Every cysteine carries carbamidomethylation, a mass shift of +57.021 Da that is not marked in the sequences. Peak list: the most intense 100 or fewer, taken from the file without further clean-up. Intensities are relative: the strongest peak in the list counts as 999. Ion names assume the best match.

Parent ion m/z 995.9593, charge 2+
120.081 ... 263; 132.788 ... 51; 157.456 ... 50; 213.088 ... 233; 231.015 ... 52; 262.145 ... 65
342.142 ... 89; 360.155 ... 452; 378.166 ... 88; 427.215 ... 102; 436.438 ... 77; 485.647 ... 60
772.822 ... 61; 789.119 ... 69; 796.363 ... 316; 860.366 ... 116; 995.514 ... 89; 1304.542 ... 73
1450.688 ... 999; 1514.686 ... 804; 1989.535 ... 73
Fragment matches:
860.366 y(6)
1304.542 y(10)
1514.686 y(12)
378.166 b(3)
796.363 y(6)-CH4SO
1450.688 y(12)-CH4SO
213.088 b(2)-H2O
360.155 b(3)-H2O
120.081 F immonium
Best candidate: ETFVPLTDIDYPYM(+15.99)RD
Match probability: 90%
Modifications: oxidation on M14
Monoisotopic mass: 1989.9030 Da
Precursor error: +0.5 ppm
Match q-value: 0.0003
Species: Trichoplusia ni
Residues whose order the peaks leave open: E1-F3, P5-L6, T7-D10, Y11-D16

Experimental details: Organisms in this study: Spodoptera frugiperda and Trichoplusia ni. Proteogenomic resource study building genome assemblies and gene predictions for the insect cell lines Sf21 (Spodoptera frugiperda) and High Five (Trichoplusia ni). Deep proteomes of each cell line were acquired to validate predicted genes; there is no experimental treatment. Digestion: trypsin. Processing: isotope clusters collapsed and converted to charge 1; other peaks left as measured.